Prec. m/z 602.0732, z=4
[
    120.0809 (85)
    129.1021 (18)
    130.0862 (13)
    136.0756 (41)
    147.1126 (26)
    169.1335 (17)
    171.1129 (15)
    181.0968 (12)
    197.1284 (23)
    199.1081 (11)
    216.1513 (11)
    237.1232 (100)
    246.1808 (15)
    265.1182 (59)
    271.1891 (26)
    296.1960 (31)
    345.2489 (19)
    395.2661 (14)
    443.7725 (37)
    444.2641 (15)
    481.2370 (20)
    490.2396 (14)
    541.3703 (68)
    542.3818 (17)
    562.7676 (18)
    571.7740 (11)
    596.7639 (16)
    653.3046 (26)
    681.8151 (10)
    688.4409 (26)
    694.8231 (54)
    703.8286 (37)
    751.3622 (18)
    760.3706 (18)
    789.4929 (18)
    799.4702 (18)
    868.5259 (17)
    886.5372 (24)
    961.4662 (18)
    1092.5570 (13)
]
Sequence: TYYPNHREMLTLPTFPVVVK (high)
Modifications: none | Mass error: +1.0 ppm | Matched intensity: 84% | Bond coverage: 11 of 19 | Protein match: Synapsin-2 (Syn2, Q64332) | Species: Mus musculus | Observed mass: 2404.264 Da | Peptide ends: one end was not made by the enzyme
Fragment assignments: F immonium (120.08) | y(1)-H2O (129.10) | y(1)-NH3 (130.09) | Y immonium (136.08) | y(1) (147.11) | internal PV-CO (169.13) | internal PT-CO (171.11) | internal PT-H2O (181.10) | internal PV (197.13) | internal PT (199.11) | a(2) (237.12) | y(2) (246.18) | b(2) (265.12) | y(5)^2 (271.19) | internal PVV (296.20) | y(3) (345.25) | internal PVVV (395.27) | y(8)^2 (443.77) | y(5) (541.37) | b(9)^2 (596.76) | b(10)^2 (653.30) | y(6) (688.44) | b(11)-H2O^2 (694.82) | b(11)^2 (703.83) | b(12)-H2O^2 (751.36) | b(12)^2 (760.37) | y(7) (789.49) | y(8)-H2O (868.53) | y(8) (886.54)

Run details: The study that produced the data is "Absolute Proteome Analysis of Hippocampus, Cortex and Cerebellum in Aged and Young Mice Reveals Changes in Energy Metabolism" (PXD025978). organism=Mus musculus. Sample conditions: strain: C57BL/10J; extract: SDS lysate, MED FASP LysC and trypsin digest. Peptides were generated by digestion with trypsin. Precursors were fragmented using HCD; instrument: Q Exactive HF.